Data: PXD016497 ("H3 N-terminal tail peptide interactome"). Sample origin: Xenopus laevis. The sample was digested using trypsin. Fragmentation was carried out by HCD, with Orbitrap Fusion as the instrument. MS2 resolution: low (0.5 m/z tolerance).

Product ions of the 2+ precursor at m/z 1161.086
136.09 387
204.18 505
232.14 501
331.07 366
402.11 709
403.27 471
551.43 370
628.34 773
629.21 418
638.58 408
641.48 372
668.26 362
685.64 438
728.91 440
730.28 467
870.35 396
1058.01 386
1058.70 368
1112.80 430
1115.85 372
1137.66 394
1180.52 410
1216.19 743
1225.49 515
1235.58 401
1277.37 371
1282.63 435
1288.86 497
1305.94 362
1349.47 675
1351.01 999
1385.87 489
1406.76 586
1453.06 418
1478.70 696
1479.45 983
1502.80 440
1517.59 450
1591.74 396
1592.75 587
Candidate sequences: {"STQGDQIIEDEYNTVLIAVGR": "90%"}
Formula: C99H161N27O37
Monoisotopic mass: 2320.1547 Da
Matched intensity: 27%
Cleavages seen: 7 of 20
Precursor neutral mass: 2320.157 Da
Fragment ions: Imm-Y (136.09); y2 (232.14); y3 (331.07); y4 (402.11); y6 (628.34); y6 isotope (629.21); b7 (730.28); y12 (1349.47); y13 (1478.70); y14 (1591.74)